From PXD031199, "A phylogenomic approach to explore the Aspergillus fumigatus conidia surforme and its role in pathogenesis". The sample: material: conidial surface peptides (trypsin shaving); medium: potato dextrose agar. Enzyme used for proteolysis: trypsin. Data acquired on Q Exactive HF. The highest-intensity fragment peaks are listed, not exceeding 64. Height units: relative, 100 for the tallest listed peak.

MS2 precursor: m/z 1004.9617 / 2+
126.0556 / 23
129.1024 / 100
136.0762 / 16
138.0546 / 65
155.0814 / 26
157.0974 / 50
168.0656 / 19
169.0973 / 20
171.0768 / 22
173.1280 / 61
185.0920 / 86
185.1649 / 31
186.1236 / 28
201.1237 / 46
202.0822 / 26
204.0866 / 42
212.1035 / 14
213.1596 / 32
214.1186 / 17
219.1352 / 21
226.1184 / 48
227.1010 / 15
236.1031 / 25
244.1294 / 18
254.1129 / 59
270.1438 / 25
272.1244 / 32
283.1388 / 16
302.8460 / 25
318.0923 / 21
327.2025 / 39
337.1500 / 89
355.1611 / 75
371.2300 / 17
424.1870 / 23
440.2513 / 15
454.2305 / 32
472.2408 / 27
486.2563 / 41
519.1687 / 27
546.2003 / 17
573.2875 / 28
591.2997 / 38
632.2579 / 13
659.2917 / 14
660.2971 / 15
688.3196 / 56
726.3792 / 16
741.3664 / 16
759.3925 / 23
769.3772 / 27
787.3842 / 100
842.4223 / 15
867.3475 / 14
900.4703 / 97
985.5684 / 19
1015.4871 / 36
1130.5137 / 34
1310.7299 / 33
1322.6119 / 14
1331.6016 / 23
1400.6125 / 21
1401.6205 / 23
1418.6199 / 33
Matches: {"KLEDSDVIDDSNSPSSTVT": "near certain, 99%"}
Explained intensity: 38% | Bonds covered: 11 of 18 | Stretches of unproven order: K1-E3, S11-N12, P14-T17, V18-T19
Peaks accounted for:
y2-H2O: 201.1237
y2: 219.1352
internal-SPS-H2O: 254.1129
internal-SPS: 272.1244
internal-DSD: 318.0923
b3: 371.2300
internal-PSSTV: 472.2408
b4: 486.2563
b5: 573.2875
y6: 591.2997
b6: 688.3196
a7: 759.3925
b7-H2O: 769.3772
b7: 787.3842
b8: 900.4703
b9: 1015.4871
b10: 1130.5137
b12: 1331.6016
b13-H2O: 1400.6125
b13-NH3: 1401.6205
b13: 1418.6199